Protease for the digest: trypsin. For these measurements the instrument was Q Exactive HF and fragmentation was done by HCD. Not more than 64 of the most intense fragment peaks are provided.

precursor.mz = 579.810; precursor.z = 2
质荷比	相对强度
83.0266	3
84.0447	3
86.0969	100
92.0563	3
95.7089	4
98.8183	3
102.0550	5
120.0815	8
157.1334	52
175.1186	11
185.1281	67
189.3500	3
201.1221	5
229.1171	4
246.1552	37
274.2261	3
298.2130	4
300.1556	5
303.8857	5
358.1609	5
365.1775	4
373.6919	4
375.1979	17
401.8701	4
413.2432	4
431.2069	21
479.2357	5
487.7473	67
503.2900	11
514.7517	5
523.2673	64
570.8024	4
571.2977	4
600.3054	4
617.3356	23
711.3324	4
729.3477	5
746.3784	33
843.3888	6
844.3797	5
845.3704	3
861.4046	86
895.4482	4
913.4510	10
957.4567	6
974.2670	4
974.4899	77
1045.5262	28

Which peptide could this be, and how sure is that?
- IALDENKEAR, confident, 99%

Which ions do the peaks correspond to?
86.10 = immonium L/I, 861.40 = y7, 974.49 = y8, 185.13 = b2, 487.75 = y8^2+, 523.27 = y9^2+, 157.13 = a2, 246.16 = y2, 746.38 = y6, 1045.53 = y9, 617.34 = y5, 431.21 = y7^2+, 375.20 = y3, 503.29 = y4, 175.12 = y1, 957.46 = y8-NH3, 843.39 = y7-H2O, 102.06 = immonium E, 300.16 = ALD internal, 358.16 = LDE internal, 844.38 = y7-NH3, 729.35 = y6-NH3, 514.75 = y9-NH3^2+, 479.24 = y8-NH3^2+, 201.12 = LD-CO internal, 413.24 = b4, 298.21 = b3, 895.45 = b8-H2O, 571.30 = parent-NH3^2+, 229.12 = LD internal, 365.18 = y6-NH3^2+, 373.69 = y6^2+, 600.31 = y5-NH3, 570.80 = parent-H2O^2+, 84.04 = immonium E-H2O

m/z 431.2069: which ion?
The annotation at m/z 431.2069 is y7^2+, which stands for the last 7 residues (DENKEAR), charge 2+.

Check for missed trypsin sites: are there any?
Uncut after K7; total 1.

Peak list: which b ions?
b2, b3 and b4.